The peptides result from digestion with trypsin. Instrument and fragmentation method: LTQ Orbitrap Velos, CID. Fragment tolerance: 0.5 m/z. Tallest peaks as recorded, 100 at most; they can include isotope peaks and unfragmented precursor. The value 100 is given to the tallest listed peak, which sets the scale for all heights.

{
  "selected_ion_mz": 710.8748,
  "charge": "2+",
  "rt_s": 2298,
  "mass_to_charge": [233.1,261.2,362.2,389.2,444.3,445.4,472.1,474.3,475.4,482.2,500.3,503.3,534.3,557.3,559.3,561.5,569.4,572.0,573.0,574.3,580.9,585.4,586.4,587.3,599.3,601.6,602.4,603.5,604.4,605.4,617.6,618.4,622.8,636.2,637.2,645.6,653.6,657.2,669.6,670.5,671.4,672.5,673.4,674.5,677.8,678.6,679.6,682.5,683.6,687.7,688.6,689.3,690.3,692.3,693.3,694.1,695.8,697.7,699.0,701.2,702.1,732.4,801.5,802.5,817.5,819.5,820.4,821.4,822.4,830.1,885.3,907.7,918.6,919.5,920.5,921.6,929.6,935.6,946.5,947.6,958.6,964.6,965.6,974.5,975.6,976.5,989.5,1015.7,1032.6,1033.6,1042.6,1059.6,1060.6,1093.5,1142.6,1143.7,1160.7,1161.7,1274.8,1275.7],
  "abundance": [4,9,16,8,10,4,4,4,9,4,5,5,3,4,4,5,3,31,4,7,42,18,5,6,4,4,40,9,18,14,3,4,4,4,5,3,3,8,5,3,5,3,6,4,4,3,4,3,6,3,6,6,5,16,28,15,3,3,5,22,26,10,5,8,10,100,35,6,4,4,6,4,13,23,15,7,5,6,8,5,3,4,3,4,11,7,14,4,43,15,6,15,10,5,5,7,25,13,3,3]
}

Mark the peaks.
362.2: y3
475.4: y4
604.4: y5
732.4: y6
819.5: y7
918.6: y8
1032.6: y9
580.9: y10++
389.2: b3
503.3: b4
602.4: b5
817.5: b7
946.5: b8
1059.6: b9
1274.8: b11
587.3: y5-NH3
801.5: y7-H2O
802.5: y7-NH3
1015.7: y9-NH3
572.0: y10-H2O++
585.4: b5-NH3
671.4: b6-H2O
1042.6: b9-NH3
261.2: y2 or b2
1160.7: y10 or b10
702.1: parent-H2O++
603.5: b5 iso1
820.4: y7 iso1
947.6: b8 iso1
1033.6: y9 iso1
1060.6: b9 iso1

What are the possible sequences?
FIQNVSQELTNK
How sure: secure

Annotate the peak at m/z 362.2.
Ion y3 is the peak at m/z 362.2: the last 3 residues (TNK), charge 1+.